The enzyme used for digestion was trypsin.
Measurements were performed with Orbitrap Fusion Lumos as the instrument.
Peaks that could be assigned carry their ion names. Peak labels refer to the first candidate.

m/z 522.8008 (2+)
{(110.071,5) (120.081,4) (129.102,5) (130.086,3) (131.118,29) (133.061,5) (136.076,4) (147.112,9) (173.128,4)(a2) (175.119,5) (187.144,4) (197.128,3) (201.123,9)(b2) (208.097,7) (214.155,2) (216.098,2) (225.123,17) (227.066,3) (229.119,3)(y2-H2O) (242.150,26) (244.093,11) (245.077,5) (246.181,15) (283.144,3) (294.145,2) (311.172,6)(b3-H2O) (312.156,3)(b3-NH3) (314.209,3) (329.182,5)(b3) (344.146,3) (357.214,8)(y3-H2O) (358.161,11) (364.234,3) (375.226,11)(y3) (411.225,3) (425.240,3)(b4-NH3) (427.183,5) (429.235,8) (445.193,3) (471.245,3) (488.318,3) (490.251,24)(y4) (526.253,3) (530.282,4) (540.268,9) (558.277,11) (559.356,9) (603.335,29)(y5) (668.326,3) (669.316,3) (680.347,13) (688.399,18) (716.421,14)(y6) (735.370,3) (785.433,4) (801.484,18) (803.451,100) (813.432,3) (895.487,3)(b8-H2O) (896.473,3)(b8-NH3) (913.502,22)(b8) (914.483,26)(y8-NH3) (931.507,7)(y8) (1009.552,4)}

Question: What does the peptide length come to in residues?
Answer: It contains 9 residues.

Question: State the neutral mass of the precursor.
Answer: From (m/z − 1.00728) × 2 we get 1043.587 Da.

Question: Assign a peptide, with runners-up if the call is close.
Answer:
- ISQLIDKDL [almost certain]